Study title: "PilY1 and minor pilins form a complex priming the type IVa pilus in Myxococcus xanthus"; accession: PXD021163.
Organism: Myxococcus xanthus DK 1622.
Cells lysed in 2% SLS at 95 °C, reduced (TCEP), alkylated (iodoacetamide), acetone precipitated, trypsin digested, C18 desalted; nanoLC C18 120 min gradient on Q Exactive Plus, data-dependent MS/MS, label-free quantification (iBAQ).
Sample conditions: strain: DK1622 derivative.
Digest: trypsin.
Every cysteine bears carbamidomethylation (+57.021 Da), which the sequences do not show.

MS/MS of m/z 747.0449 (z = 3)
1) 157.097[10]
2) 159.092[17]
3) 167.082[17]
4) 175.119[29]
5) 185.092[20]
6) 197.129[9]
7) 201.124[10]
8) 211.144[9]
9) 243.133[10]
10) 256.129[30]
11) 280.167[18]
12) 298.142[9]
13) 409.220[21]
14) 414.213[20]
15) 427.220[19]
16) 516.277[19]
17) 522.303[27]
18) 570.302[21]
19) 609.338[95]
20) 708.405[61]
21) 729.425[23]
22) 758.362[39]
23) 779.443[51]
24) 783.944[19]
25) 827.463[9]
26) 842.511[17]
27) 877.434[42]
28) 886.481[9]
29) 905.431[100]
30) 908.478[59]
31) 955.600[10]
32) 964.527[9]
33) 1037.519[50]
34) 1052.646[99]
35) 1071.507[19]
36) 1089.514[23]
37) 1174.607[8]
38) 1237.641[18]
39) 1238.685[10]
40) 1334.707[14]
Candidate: GRLQDMGFPSLEEAVSLFSR
How sure: 0.99
Modifications: none
Molecular formula: C98H155N27O31S
Monoisotopic mass: 2238.1103 Da
Intensity explained: 69%
Cleavages seen: 13 of 19
Organism: Myxococcus xanthus
Fragment ions: 157.10 [internal PS-CO], 167.08 [internal PS-H2O], 175.12 [y1+], 185.09 [internal PS], 201.12 [internal SL], 243.13 [internal LE], 409.22 [y3+], 427.22 [internal PSLE], 522.30 [y4+], 570.30 [b5+], 609.34 [y5+], 708.41 [y6+], 758.36 [b7+], 779.44 [y7+], 877.43 [a8+], 905.43 [b8+], 908.48 [y8+], 1037.52 [y9+], 1071.51 [b10-H2O+], 1089.51 [b10+], 1237.64 [y11+], 1334.71 [y12+]